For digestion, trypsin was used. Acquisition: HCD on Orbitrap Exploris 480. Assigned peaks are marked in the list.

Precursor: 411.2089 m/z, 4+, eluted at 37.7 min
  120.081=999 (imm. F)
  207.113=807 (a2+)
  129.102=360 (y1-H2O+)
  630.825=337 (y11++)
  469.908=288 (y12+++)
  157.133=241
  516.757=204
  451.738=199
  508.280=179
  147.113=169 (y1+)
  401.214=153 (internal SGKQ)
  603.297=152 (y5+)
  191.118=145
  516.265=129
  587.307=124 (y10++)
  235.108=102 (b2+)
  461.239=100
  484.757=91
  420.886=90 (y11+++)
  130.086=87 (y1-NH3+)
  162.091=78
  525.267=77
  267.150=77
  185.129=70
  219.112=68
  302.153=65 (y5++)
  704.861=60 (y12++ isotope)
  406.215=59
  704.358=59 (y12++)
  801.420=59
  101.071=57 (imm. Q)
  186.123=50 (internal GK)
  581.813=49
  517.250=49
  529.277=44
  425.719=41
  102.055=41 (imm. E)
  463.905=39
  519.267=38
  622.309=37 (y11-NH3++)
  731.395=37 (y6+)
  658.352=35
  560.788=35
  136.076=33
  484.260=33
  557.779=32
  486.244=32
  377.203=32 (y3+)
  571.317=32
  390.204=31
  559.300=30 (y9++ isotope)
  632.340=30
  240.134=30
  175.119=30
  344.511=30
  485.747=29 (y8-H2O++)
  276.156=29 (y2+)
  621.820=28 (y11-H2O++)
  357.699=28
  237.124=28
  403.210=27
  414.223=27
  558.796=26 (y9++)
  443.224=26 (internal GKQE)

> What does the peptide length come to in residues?
The peptide is 14 residues long.

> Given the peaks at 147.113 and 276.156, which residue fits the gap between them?
The gap comes to 129.043. The residue that fits is glutamate (E), residue mass 129.043.

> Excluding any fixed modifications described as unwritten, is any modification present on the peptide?
None.

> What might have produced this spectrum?
SFFSGKQEKPETEK (confident, 99%)

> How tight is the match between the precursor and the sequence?
The error is +1.2 ppm relative to the theoretical m/z of 411.2084.